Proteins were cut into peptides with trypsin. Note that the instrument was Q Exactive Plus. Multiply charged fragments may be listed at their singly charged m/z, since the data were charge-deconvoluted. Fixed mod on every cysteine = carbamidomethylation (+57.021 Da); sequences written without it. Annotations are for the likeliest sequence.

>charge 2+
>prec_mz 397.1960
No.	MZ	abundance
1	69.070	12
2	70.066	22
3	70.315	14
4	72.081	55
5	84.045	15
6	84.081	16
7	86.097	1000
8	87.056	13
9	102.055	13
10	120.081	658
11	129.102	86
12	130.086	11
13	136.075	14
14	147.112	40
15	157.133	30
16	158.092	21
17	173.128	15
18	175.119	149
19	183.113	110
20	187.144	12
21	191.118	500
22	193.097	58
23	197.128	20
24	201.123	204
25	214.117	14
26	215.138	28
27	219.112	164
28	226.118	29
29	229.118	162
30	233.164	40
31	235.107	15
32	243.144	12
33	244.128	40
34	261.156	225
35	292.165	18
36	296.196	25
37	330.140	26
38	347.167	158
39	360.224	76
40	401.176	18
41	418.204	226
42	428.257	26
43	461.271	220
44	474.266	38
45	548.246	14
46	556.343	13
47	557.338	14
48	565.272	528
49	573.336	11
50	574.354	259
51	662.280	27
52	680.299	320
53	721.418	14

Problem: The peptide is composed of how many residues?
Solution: 7 residues long.

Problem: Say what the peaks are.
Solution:
imm. L/I: 86.097
imm. F: 120.081
y1-NH3: 158.092
y1: 175.119
internal FA-CO: 191.118
a2: 201.123
internal FA: 219.112
b2: 229.118
y3-NH3: 330.140
y3: 347.167
y4-NH3: 401.176
y4: 418.204
y5-NH3: 548.246
y5: 565.272
y6: 680.299

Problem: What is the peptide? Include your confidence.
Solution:
1. LDFAGDR	near certain, 99%